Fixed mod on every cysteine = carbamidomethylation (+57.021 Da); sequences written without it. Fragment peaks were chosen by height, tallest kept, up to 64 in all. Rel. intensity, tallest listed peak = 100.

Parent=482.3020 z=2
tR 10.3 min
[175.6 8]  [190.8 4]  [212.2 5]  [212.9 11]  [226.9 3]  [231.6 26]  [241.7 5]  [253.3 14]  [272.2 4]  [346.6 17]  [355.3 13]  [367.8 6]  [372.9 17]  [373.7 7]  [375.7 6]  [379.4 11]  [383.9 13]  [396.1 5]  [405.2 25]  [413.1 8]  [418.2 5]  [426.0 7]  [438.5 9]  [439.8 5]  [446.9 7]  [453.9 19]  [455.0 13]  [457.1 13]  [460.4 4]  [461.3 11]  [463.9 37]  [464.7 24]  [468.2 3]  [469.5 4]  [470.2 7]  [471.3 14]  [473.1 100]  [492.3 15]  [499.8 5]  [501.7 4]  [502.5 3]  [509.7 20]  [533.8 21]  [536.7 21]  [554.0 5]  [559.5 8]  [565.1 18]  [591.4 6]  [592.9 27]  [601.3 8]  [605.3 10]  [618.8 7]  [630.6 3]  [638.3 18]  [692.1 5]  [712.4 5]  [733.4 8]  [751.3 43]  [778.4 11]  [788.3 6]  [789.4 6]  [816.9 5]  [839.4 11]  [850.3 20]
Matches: {"LVLKHPEK": "fairly high"}
Chemical formula: C45H78N12O11; Monoisotopic mass: 962.5913 Da; Explained intensity: 26%; Bonds covered: 4 of 7; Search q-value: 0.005; Source protein: Thymidylate synthase (thyA, A0A2T5IKT4); Species: Trichococcus patagoniensis; Precursor neutral mass: 962.589 Da
Matched peaks:
[175.6 8] [unknown]  [190.8 4] [unknown]  [212.2 5] [unknown]  [212.9 11] [b2]  [226.9 3] [unknown]  [231.6 26] [unknown]  [241.7 5] [unknown]  [253.3 14] [unknown]  [272.2 4] [unknown]  [346.6 17] [unknown]  [355.3 13] [unknown]  [367.8 6] [unknown]  [372.9 17] [y3]  [373.7 7] [unknown]  [375.7 6] [unknown]  [379.4 11] [unknown]  [383.9 13] [unknown]  [396.1 5] [unknown]  [405.2 25] [unknown]  [413.1 8] [unknown]  [418.2 5] [unknown]  [426.0 7] [unknown]  [438.5 9] [unknown]  [439.8 5] [unknown]  [446.9 7] [unknown]  [453.9 19] [unknown]  [455.0 13] [unknown]  [457.1 13] [unknown]  [460.4 4] [unknown]  [461.3 11] [unknown]  [463.9 37] [unknown]  [464.7 24] [unknown]  [468.2 3] [unknown]  [469.5 4] [unknown]  [470.2 7] [unknown]  [471.3 14] [unknown]  [473.1 100] [precursor-H2O++]  [492.3 15] [unknown]  [499.8 5] [unknown]  [501.7 4] [unknown]  [502.5 3] [unknown]  [509.7 20] [unknown]  [533.8 21] [unknown]  [536.7 21] [unknown]  [554.0 5] [unknown]  [559.5 8] [unknown]  [565.1 18] [unknown]  [591.4 6] [unknown]  [592.9 27] [unknown]  [601.3 8] [unknown]  [605.3 10] [unknown]  [618.8 7] [unknown]  [630.6 3] [unknown]  [638.3 18] [y5]  [692.1 5] [unknown]  [712.4 5] [unknown]  [733.4 8] [unknown]  [751.3 43] [y6]  [778.4 11] [unknown]  [788.3 6] [unknown]  [789.4 6] [unknown]  [816.9 5] [unknown]  [839.4 11] [unknown]  [850.3 20] [y7]

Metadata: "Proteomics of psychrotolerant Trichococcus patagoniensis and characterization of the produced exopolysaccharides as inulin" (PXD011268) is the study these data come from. Sampled organism(s): Trichococcus patagoniensis. Experimental condition: strain: DSM 18806T; material: cells; treatment: growth at 30 °C; extract: French press lysate, in-gel tryptic digest; fraction: gel slice c. Proteolysis was carried out with trypsin. Spectra were recorded on LTQ Orbitrap using CID fragmentation. The fragment scans are low resolution (about ±0.5 m/z).